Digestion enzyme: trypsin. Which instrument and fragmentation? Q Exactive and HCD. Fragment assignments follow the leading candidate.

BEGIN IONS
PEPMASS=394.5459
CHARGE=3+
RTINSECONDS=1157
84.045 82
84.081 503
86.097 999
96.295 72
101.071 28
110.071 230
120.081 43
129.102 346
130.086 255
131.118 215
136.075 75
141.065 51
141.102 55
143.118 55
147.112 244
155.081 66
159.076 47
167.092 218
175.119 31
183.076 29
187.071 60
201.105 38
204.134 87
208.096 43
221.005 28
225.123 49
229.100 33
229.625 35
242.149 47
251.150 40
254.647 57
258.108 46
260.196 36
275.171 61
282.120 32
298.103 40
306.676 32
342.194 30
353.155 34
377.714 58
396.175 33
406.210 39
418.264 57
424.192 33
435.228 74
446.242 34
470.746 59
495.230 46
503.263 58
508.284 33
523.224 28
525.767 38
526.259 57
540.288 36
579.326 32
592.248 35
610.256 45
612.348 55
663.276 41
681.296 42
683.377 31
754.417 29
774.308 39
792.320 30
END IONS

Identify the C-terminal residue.
K, lysine.

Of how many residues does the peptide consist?
The peptide has 11 residues.

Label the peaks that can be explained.
y(1) +K at 147.112 | y(2) +L at 260.196 | y(4) +SA at 418.264 | y(5) +H(cam) at 612.348 | y(5) 2+ at 306.676 | y(6) +A at 683.377 | y(6) 2+ at 342.194 | y(7) +A at 754.417 | y(7) 2+ at 377.714 | y(8) 2+ +D at 435.228 | y(9) 2+ +A at 470.746 | b(2) +LQ at 242.149 | y(1)-H2O at 129.102 | y(1)-NH3 at 130.086 | y(10)-H2O 2+ at 525.767 | y(10)-NH3 2+ at 526.259 | b(2)-NH3 at 225.123 | int(SA-H2O) at 141.065 | int(SA) at 159.076 | int(AD) at 187.071 | int(ADA) at 258.108 | int(H(cam)S) at 282.120 | int(AH(cam)S) at 353.155 | int(AAH(cam)S) at 424.192 | imm. Q-NH3 at 84.045 | imm. K-NH3 at 84.081 | imm. L/I at 86.097 | imm. Q at 101.071 | imm. H at 110.071

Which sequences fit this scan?
- LQADAAH(cam)SALK, fairly high, 90%

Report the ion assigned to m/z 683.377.
The peak at m/z 683.377 belongs to y(6), i.e. the last 6 residues (AHSALK), charge 1+.

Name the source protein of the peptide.
Uncharacterized protein YiaF (yiaF, P0ADK2), residues 130 to 140.